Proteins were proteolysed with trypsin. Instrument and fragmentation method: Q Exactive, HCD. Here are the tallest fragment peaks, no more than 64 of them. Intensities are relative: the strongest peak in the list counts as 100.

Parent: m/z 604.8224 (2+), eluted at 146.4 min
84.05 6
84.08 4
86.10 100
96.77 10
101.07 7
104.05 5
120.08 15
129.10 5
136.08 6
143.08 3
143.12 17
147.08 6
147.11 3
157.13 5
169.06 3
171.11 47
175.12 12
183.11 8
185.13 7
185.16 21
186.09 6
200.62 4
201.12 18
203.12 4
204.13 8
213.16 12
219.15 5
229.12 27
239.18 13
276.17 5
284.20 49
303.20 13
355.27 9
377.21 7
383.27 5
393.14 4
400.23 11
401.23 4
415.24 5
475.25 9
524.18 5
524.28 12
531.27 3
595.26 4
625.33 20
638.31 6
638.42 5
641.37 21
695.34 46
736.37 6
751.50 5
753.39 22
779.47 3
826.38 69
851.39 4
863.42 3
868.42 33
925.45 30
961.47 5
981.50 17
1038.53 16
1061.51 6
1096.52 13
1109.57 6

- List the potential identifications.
  VALVMGYGDVGK, probability 99%

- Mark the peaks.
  {"147.11": "y1", "204.13": "y2", "303.20": "y3", "475.25": "y5", "638.31": "y6", "695.34": "y7", "826.38": "y8", "925.45": "y9", "1038.53": "y10", "1109.57": "y11", "171.11": "b2", "284.20": "b3", "383.27": "b4", "129.10": "y1-H2O", "143.12": "a2", "355.27": "a4", "157.13": "internal-AL-CO", "185.13": "internal-AL", "185.16": "internal-LV-CO", "213.16": "internal-LV", "393.14": "internal-GYGD", "415.24": "internal-ALVM", "84.08": "K-NH3 immonium", "86.10": "L/I immonium", "104.05": "M immonium", "136.08": "Y immonium"}
Apparently also in the isolation window: LDLDQTFTTR (2+, m/z 605.31): y1 175.12, b2 229.12, y2 276.17, y3 377.21, y4 524.28, y5 625.33, y6 753.39, y7 868.42, y8 981.50, y9 1096.52